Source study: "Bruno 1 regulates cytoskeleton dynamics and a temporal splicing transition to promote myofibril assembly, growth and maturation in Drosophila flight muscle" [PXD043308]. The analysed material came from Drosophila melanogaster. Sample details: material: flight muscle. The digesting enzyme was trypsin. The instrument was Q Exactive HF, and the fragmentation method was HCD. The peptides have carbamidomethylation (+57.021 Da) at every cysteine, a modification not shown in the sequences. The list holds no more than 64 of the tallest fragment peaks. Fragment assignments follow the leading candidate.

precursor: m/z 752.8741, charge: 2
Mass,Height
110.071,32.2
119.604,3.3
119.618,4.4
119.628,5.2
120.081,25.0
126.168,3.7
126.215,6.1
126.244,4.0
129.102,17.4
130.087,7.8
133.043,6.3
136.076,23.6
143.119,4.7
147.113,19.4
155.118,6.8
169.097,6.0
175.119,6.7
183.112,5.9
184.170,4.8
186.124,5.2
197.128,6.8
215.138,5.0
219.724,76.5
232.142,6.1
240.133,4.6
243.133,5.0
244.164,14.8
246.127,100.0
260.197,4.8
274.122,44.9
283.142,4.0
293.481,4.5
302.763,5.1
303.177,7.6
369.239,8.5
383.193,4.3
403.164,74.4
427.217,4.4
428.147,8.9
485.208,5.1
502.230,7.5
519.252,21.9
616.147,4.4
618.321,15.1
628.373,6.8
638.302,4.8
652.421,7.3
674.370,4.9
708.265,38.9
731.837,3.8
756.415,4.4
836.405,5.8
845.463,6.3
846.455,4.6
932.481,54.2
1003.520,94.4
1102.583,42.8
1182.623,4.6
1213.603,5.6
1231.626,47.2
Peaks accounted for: 175.119 is y1, 232.142 is y2, 303.177 is y3, 519.252 is y5, 618.321 is y6, 932.481 is y9, 1003.520 is y10, 1102.583 is y11, 1231.626 is y12, 274.122 is b2, 403.164 is b3, 502.230 is b4, 133.043 is a1, 246.127 is a2, 215.138 is LE-CO internal, 243.133 is LE internal
Best match: CLEVASNLVSEAGR, confident
PTMs: only the fixed ones | Chemical formula: C61H105N19O23S | Monoisotopic mass: 1503.7351 Da | Cleavages seen: 9 of 13 | Protein match: Inositol-1-monophosphatase (Dmel\CG9391, Q7KTW5) | Location: 10-23 | Precursor neutral mass: 1503.734 Da | Residues the ladder does not order: C1-L2, S6-L8, S10-E11